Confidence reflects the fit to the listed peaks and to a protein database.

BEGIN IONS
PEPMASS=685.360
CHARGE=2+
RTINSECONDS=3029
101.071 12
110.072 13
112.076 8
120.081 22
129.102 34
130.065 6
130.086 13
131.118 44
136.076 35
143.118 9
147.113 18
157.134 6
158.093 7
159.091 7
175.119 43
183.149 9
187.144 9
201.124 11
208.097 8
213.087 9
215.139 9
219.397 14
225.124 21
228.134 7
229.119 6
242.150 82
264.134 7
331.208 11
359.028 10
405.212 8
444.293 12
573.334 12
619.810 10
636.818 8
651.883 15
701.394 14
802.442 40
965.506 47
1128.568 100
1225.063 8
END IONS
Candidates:
1. LQYYTQELGVR (confidence 99%)
PTMs: none | Elemental formula: C62H96N16O19 | Bond coverage: 8 of 10 | From protein: Cytosolic phospholipase A2 zeta (PLA2G4F, Q68DD2) | Species: Homo sapiens | Measured neutral mass: 1368.705 Da
Explained peaks:
| m/z | ion |
|---|---|
| 1128.568 | y9 |
| 242.150 | b2 |
| 965.506 | y8 |
| 175.119 | y1 |
| 802.442 | y7 |
| 136.076 | imm. Y |
| 225.124 | b2-NH3 |
| 701.394 | y6 |
| 573.334 | y5 |
| 101.071 | imm. Q |
| 444.293 | y4 |
| 331.208 | y3 |
| 619.810 | y10-H2O^2+ |
| 405.212 | b3 |
| 158.093 | y1-NH3 |

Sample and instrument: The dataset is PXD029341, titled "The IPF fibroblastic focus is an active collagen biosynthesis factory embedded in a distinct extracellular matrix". The sample derives from Homo sapiens. The protease used was trypsin. The instrument was Q Exactive HF, and the fragmentation method was HCD.